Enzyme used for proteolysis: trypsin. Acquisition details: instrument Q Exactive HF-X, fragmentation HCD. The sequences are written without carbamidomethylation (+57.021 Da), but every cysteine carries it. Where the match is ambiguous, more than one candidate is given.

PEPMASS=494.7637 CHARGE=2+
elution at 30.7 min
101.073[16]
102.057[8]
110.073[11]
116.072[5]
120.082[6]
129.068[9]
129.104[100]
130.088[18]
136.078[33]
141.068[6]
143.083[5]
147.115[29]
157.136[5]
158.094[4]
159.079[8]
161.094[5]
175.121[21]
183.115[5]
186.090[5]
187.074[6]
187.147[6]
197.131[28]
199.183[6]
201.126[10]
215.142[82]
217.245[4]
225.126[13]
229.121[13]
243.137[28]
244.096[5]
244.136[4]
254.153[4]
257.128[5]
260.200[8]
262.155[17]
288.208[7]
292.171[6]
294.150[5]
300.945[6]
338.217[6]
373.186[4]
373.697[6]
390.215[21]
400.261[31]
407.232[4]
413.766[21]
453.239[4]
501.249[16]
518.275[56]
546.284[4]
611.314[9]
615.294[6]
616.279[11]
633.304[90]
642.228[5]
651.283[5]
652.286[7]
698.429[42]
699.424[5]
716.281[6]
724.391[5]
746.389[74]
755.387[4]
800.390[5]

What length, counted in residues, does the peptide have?
8 residues in total.

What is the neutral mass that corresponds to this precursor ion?
That works out to 987.513 Da: (m/z − 1.00728) × 2.

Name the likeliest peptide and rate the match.
- ELLDQQSR 0.99

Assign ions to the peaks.
175.12 = y1 +R | 262.16 = y2 +S | 390.22 = y3 +Q | 518.28 = y4 +Q | 633.30 = y5 +D | 746.39 = y6 +L | 373.70 = y6++ | 243.14 = b2 +EL | 158.09 = y1-NH3 | 373.19 = y3-NH3 | 501.25 = y4-NH3 | 615.29 = y5-H2O | 616.28 = y5-NH3 | 225.13 = b2-H2O | 453.24 = b4-H2O | 102.06 = a1 | 215.14 = a2 | 201.13 = LD-CO internal | 229.12 = LD internal | 244.10 = DQ internal | 257.13 = QQ internal | 101.07 = imm Q

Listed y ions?
y1, y2, y3, y4, y5 and y6.

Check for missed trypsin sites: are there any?
No site was missed.